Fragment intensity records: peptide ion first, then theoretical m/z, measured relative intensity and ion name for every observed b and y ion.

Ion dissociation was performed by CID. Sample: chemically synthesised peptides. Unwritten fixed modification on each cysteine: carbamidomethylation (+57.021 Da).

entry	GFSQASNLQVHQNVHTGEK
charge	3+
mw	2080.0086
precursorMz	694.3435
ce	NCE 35
M/Z	rel. int.	assignment
205.097	3	b2
276.155	1	y2
292.129	5	b3
333.177	2	y3
420.188	3	b4
434.225	2	y4
456.730	2	y8(2+)
491.225	11	b5
525.260	7	y9(2+)
571.283	5	y5
574.794	7	y10(2+)
578.257	3	b6
585.289	4	b11(2+)
638.823	12	y11(2+)
649.318	3	b12(2+)
670.352	3	y6
752.387	17	y13(2+)
755.873	2	b14(2+)
795.903	100	y14(2+)
805.384	3	b8
824.403	2	b15(2+)
831.421	61	y15(2+)
874.927	4	b16(2+)
895.451	36	y16(2+)
903.438	2	b17(2+)
912.453	5	y8
938.967	54	y17(2+)
967.959	7	b18(2+)
1049.512	2	y9
1169.570	1	b11

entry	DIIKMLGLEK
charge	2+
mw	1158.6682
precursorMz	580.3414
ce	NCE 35
M/Z	rel. int.	assignment
229.118	22	b2
276.155	5	y2
342.202	7	b3
389.239	3	y3
409.744	15	y7(2+)
446.261	27	y4
466.286	76	y8(2+)
470.297	3	b4
522.828	39	y9(2+)
559.345	28	y5
601.338	8	b5
690.385	100	y6
714.422	11	b6
771.443	4	b7
818.480	97	y7
884.527	8	b8
931.565	47	y8
1013.570	11	b9

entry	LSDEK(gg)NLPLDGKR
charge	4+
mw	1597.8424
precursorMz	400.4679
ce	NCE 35
M/Z	rel. int.	assignment
175.119	3	y1
180.621	10	y3(2+)
201.123	5	b2
229.138	2	y6(3+)
266.833	1	y7(3+)
316.150	2	b3
343.203	100	y6(2+)
344.169	9	b5(2+)
360.235	2	y3
385.560	4	y9(3+)
428.574	4	y10(3+)
445.193	4	b4
456.767	19	y8(2+)
457.733	11	b7(2+)
466.916	31	y11(3+)
475.262	3	y4
495.927	68	y12(3+)
588.346	2	y5
620.314	6	b10(2+)
642.357	1	y10(2+)
685.399	3	y6
687.331	1	b5
801.374	2	b6
914.458	1	b7